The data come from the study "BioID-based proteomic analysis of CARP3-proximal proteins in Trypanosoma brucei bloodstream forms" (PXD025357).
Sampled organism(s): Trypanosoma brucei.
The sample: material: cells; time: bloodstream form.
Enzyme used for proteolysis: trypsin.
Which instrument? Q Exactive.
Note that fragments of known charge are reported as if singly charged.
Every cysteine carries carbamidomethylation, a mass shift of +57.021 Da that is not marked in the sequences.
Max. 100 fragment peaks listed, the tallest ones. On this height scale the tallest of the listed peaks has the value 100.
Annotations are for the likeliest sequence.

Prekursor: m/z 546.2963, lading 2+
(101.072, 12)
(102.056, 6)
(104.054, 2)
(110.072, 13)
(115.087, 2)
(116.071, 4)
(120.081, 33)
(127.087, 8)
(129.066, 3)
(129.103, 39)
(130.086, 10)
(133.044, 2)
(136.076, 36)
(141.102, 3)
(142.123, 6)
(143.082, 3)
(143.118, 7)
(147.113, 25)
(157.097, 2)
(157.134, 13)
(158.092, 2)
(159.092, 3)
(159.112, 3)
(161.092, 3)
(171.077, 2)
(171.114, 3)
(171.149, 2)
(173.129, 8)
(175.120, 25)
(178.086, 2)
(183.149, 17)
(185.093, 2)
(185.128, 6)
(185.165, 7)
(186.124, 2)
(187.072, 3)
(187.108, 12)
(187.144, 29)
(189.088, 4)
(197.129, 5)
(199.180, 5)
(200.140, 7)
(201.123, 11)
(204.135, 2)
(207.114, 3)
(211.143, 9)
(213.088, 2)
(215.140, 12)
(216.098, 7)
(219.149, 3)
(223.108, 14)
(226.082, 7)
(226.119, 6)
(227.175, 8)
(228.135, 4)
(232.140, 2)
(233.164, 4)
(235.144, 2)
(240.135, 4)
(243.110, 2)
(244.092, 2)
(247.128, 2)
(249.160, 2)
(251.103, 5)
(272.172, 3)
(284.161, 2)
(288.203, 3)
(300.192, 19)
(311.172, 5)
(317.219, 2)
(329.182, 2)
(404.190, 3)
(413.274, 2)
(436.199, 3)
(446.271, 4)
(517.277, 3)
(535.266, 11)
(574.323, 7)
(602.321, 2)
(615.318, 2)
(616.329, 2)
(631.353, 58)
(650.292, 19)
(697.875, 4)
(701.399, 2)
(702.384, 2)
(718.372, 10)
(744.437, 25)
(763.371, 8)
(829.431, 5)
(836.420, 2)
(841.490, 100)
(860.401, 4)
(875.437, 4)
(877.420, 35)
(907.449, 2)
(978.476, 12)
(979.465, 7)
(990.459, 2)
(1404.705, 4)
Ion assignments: y1 175.120, y2 288.203, y4 446.271, y6 631.353, y7 744.437, y8 841.490, b2 251.103, y1-NH3 158.092, a2 223.108, imm(Q) 101.072, imm(Y) 136.076
Top hit: YSPLGQSALR (0.99)
PTMs: none
Molecular formula: C48H78N14O15
Calculated mass: 1090.5771 Da
Share of listed intensity explained: 33%
Protein match: AMP deaminase, putative (Tb11.02.1340, Q386C9)
Species: Trypanosoma brucei